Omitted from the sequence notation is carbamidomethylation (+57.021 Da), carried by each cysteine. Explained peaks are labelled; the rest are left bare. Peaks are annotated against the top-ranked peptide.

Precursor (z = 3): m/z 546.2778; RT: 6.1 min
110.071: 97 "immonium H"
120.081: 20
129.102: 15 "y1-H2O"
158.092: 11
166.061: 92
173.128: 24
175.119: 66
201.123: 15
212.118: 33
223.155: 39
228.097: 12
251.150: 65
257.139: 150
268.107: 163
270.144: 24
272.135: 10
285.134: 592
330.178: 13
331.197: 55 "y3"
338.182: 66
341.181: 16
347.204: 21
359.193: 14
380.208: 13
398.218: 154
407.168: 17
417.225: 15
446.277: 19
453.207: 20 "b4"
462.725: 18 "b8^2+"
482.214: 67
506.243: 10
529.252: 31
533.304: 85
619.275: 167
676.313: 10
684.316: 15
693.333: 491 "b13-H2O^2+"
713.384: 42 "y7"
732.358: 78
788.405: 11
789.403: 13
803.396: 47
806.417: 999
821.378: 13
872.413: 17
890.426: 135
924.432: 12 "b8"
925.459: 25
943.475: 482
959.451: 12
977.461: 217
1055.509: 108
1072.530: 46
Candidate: SDLHIKDDPDGIPSK, 60%
Neutral mass: 1635.812 Da

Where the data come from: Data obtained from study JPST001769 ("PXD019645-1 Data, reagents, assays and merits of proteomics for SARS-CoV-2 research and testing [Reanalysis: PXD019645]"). Protease used: trypsin. Run on Orbitrap Fusion Lumos.